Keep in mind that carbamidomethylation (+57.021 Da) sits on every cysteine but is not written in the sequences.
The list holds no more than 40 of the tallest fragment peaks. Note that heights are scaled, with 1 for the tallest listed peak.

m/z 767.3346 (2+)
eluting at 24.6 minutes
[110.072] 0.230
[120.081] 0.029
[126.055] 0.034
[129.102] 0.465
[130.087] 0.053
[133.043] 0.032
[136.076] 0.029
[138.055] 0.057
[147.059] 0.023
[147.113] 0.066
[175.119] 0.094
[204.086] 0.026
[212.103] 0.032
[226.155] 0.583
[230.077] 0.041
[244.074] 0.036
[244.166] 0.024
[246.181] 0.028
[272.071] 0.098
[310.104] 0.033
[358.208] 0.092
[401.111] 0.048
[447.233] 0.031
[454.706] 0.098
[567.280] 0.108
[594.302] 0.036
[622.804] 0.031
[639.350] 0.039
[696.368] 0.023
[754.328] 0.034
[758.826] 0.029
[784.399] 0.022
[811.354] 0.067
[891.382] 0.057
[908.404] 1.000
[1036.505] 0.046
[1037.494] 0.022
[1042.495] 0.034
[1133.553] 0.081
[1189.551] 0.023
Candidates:
- [Gln->pyro-Glu]-QCEPKPGCFGTNR - 99%
Modified residues: cyclisation to pyroglutamate on the N-terminus
Molecular formula: C63H96N20O21S2
Calculated monoisotopic mass: 1532.6500 Da
Share of listed intensity explained: 65%
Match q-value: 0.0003
Observed mass: 1532.655 Da
Order taken from the database: Q1-C2, G10-N12
Peak assignments: 120.08 imm F | 133.04 imm C(cam) | 175.12 y1 | 226.16 int PK | 244.07 a2 | 272.07 b2 | 401.11 b3 | 447.23 y4 | 454.71 y8(2+) | 567.28 y10(2+) | 594.30 y5 | 622.80 y11-H2O(2+) | 754.33 y6 | 758.83 prec-NH3(2+) | 811.35 y7 | 891.38 y8-NH3 | 908.40 y8 | 1036.51 y9 | 1133.55 y10

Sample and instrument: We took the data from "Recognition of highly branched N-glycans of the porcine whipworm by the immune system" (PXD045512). Sample species: Trichuris suis. The digestion used trypsin. Mass spectrometer used: Q Exactive.